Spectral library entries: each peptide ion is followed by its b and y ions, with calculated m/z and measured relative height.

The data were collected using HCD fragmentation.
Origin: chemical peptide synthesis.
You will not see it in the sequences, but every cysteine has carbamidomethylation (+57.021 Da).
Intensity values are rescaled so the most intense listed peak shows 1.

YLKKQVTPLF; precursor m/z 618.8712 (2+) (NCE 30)
376.223: 1.000 <y3>
861.519: 0.656 <b7>
536.332: 0.463 <b9 2+>
166.086: 0.352 <y1>
960.588: 0.267 <y8>
277.155: 0.242 <b2>
477.271: 0.231 <y4>
479.790: 0.224 <b8 2+>
760.472: 0.182 <b6>
480.797: 0.164 <y8 2+>
279.170: 0.162 <y2>
832.493: 0.123 <y7>
537.340: 0.111 <y9 2+>
431.263: 0.070 <b7 2+>
661.403: 0.059 <b5>
1071.656: 0.032 <b9>
405.250: 0.032 <b3>

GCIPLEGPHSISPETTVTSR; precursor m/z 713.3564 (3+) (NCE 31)
904.463: 1.000 <y17 2+>
218.059: 0.458 <b2>
977.490: 0.126 <y9>
961.005: 0.099 <y18 2+>
890.458: 0.099 <y8>
734.873: 0.070 <y14 2+>
855.936: 0.065 <y16 2+>
175.119: 0.061 <y1>
799.394: 0.057 <y15 2+>
1090.574: 0.056 <y10>
1177.606: 0.052 <y11>
331.143: 0.051 <b3>
664.362: 0.044 <y6>
445.733: 0.038 <y8 2+>
706.362: 0.034 <y13 2+>
363.199: 0.030 <y3>
563.315: 0.027 <y5>
793.405: 0.025 <y7>
657.836: 0.022 <y12 2+>
1411.718: 0.018 <y13>
489.249: 0.017 <y9 2+>
462.267: 0.014 <y4>

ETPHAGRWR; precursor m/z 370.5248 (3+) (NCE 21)
440.238: 1.000 <y7 2+>
323.183: 0.182 <y5 2+>
391.712: 0.138 <y6 2+>
231.098: 0.063 <b2>
175.119: 0.026 <y1>
490.762: 0.024 <y8 2+>
287.664: 0.023 <y4 2+>

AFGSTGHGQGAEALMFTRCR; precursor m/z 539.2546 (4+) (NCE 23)
645.969: 1.000 <y18 3+>
219.113: 0.089 <b2>
626.961: 0.076 <y17 3+>
694.991: 0.076 <y19 3+>
597.951: 0.034 <y16 3+>
748.858: 0.027 <y13 2+>
564.268: 0.016 <y15 3+>
363.166: 0.016 <b4>
592.289: 0.014 <y9 2+>
592.298: 0.014 <y4>
656.318: 0.011 <y11 2+>
276.134: 0.011 <b3>
175.119: 0.007 <y1>
545.261: 0.006 <y14 3+>
527.768: 0.006 <y8 2+>

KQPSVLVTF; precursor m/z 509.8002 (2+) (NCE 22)
752.466: 1.000 <b7>
267.134: 0.912 <y2>
166.086: 0.724 <y1>
853.514: 0.443 <b8>
221.126: 0.348 <b4 2+>
427.261: 0.311 <b8 2+>
653.398: 0.286 <b6>
540.314: 0.110 <b5>
376.737: 0.097 <b7 2+>
762.440: 0.095 <y7>
327.203: 0.069 <b6 2+>
366.202: 0.054 <y3>
257.161: 0.037 <b2>

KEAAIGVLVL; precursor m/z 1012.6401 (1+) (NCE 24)
881.545: 1.000 <b9>
782.477: 0.529 <b8>
669.393: 0.382 <b7>
513.303: 0.193 <b5>
570.325: 0.042 <b6>
613.428: 0.034 <y6>
400.219: 0.022 <b4>
755.503: 0.016 <y8>
684.465: 0.015 <y7>

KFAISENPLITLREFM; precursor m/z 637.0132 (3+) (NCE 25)
796.402: 1.000 <y6>
909.486: 0.944 <y7>
790.409: 0.869 <b7>
444.235: 0.534 <b8 2+>
1000.546: 0.315 <b9>
806.956: 0.261 <b14 2+>
500.777: 0.253 <b9 2+>
880.491: 0.240 <b15 2+>
695.354: 0.237 <y5>
560.315: 0.210 <y9 2+>
150.058: 0.183 <y1>
582.270: 0.164 <y4>
395.708: 0.156 <b7 2+>
455.247: 0.122 <y7 2+>
557.319: 0.113 <b10 2+>
297.127: 0.094 <y2>
398.705: 0.088 <y6 2+>
607.843: 0.082 <b11 2+>
742.435: 0.076 <b13 2+>
460.292: 0.075 <b4>
676.366: 0.047 <b6>
1022.570: 0.044 <y8>
1113.630: 0.034 <b10>
1119.623: 0.023 <y9>
887.462: 0.018 <b8>
426.169: 0.017 <y3>
547.324: 0.016 <b5>
276.171: 0.014 <b2>
347.208: 0.012 <b3>
617.337: 0.011 <y10 2+>

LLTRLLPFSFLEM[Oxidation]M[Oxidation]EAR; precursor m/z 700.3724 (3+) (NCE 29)
710.492: 1.000 <b6>
798.312: 0.943 <y6>
1188.714: 0.526 <b10>
1041.646: 0.507 <b9>
911.396: 0.438 <y7>
669.269: 0.419 <y5>
456.202: 0.271 <y7 2+>
954.614: 0.261 <b8>
404.276: 0.247 <b7 2+>
522.234: 0.208 <y4>
246.156: 0.195 <y2>
521.326: 0.170 <b9 2+>
175.119: 0.167 <y1>
1145.497: 0.147 <y9>
1058.464: 0.140 <y8>
375.199: 0.131 <y3>
597.408: 0.123 <b5>
695.312: 0.114 <y11 2+>
529.736: 0.101 <y8 2+>
1301.798: 0.090 <b11>
227.175: 0.077 <b2>
594.861: 0.069 <b10 2+>
355.750: 0.067 <b6 2+>
936.971: 0.066 <y15 2+>
484.324: 0.065 <b4>
399.660: 0.054 <y6 2+>
335.138: 0.048 <y5 2+>
477.810: 0.043 <b8 2+>
1292.565: 0.036 <y10>
1430.841: 0.030 <b12>
651.403: 0.030 <b11 2+>
993.513: 0.027 <y16 2+>

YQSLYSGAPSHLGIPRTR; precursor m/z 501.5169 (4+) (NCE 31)
567.331: 1.000 <y10 2+>
674.876: 0.910 <y13 2+>
756.408: 0.653 <y14 2+>
631.360: 0.531 <y12 2+>
292.129: 0.319 <b2>
378.556: 0.262 <y10 3+>
504.607: 0.126 <y14 3+>
602.849: 0.117 <y11 2+>
475.288: 0.112 <y8 2+>
518.804: 0.107 <y9 2+>
175.119: 0.101 <y1>
450.253: 0.080 <y13 3+>
406.759: 0.073 <y7 2+>
492.245: 0.063 <b4>
379.161: 0.060 <b3>
699.426: 0.051 <y6>
421.242: 0.050 <y12 3+>
402.235: 0.038 <y11 3+>
317.195: 0.034 <y8 3+>
529.320: 0.028 <y4>
350.217: 0.025 <y6 2+>

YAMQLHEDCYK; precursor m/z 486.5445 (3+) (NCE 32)
612.263: 1.000 <y9 2+>
647.781: 0.952 <y10 2+>
851.335: 0.919 <y6>
714.276: 0.592 <y5>
964.419: 0.564 <y7>
426.171: 0.522 <y6 2+>
235.108: 0.445 <b2>
470.207: 0.402 <y3>
585.234: 0.361 <y4>
147.113: 0.356 <y1>
482.713: 0.293 <y7 2+>
546.743: 0.222 <y8 2+>
310.176: 0.207 <y2>
1092.478: 0.116 <y8>
1148.450: 0.036 <b9>
494.207: 0.020 <b4>
366.148: 0.014 <b3>

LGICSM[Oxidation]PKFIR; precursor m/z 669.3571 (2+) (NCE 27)
527.762: 1.000 <y8 2+>
612.815: 0.972 <y10 2+>
660.419: 0.930 <y5>
584.304: 0.752 <y9 2+>
1054.517: 0.524 <y8>
894.487: 0.492 <y7>
175.119: 0.413 <y1>
435.271: 0.294 <y3>
807.455: 0.217 <y6>
444.228: 0.178 <b4>
284.197: 0.170 <b3>
288.203: 0.166 <y2>
1163.595: 0.162 <b10>
171.113: 0.128 <b2>
678.295: 0.111 <b6>
1050.511: 0.069 <b9>
1167.601: 0.058 <y9>
1224.623: 0.053 <y10>
903.443: 0.052 <b8>
447.747: 0.041 <y7 2+>
404.231: 0.038 <y6 2+>